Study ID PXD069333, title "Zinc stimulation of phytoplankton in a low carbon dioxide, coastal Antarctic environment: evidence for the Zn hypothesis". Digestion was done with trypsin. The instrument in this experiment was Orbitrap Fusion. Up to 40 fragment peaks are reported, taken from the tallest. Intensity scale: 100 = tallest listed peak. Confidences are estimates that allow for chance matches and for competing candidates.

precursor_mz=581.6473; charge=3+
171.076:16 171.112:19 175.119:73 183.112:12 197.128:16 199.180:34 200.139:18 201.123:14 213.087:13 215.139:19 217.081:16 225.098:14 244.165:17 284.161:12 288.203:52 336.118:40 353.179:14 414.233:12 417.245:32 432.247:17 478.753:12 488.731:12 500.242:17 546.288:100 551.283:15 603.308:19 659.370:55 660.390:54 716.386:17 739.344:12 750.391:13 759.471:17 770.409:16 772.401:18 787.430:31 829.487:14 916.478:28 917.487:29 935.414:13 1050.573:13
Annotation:
175.119: y1 +R
288.203: y2 +I
417.245: y3 +E
546.288: y4 +E
659.370: y5 +I
787.430: y6 +Q
916.478: y7 +E
772.401: y13²⁺
200.139: b2 +AK
414.233: b8²⁺
478.753: b9²⁺ +E
770.409: y6-NH3
183.112: b2-NH3
171.076: internal P[Oxidation]G
171.112: internal GL
201.123: internal LS
217.081: internal SE
284.161: internal P[Oxidation]GL
917.487: y7 iso1
Ranking: {"AKKP[Oxidation]GLSEEQIEEIR": "70%", "something unlisted": "30%"}
Measured neutral mass: 1741.920 Da